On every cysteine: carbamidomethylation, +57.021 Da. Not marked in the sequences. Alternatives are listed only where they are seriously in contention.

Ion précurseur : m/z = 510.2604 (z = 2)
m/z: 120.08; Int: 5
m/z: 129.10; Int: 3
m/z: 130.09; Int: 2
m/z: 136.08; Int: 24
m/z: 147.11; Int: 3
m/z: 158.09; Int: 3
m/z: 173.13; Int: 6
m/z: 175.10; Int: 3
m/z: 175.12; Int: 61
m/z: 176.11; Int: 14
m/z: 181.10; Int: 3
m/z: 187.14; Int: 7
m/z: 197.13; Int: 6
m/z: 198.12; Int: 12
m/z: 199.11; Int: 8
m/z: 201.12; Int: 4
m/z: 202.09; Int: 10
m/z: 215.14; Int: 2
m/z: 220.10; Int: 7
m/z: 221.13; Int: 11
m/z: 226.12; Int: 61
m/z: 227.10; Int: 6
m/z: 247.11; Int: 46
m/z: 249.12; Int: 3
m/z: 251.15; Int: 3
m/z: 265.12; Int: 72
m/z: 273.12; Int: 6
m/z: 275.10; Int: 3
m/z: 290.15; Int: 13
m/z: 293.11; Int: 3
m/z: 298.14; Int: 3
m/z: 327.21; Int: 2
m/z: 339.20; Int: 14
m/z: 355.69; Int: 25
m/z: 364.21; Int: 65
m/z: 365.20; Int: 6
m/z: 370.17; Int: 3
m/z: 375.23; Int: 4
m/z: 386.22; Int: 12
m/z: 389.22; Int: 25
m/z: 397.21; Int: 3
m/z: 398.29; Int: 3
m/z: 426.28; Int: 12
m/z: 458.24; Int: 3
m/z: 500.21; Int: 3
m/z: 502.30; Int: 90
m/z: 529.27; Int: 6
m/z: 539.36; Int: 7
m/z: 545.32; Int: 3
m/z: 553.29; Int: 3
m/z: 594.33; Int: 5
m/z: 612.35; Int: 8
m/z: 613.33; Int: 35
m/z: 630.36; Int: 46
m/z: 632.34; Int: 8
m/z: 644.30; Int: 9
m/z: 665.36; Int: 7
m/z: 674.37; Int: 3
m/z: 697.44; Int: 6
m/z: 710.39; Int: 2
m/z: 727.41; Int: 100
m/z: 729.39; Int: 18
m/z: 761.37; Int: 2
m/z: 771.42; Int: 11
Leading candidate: EYPQLVDR, 99%
Precursor mass error: -2.1 ppm | Intensity explained: 70% | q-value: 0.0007 | Species: Mycobacterium tuberculosis | Measured neutral mass: 1018.506 Da
Peaks accounted for: y(1) at 175.12, y(2) at 290.15, y(3) at 389.22, y(4) at 502.30, y(5) at 630.36, y(6) at 727.41, y(6)++ at 364.21, b(2) at 293.11, y(1)-NH3 at 158.09, y(2)-NH3 at 273.12, y(5)-H2O at 612.35, y(5)-NH3 at 613.33, y(6)-NH3++ at 355.69, b(2)-H2O at 275.10, b(4)-H2O at 500.21, a(2) at 265.12, int. PQ-CO at 198.12, int. PQ at 226.12, int. PQL at 339.20, int. PQLVD at 553.29, Imm-Y at 136.08

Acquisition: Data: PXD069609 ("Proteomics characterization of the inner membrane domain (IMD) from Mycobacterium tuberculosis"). The material is from Mycobacterium tuberculosis TBR27. Sample conditions: material: inner membrane domain fraction; medium: Middlebrook 7H9 with OADC. Proteins were proteolysed with trypsin. Spectra were acquired on Q Exactive.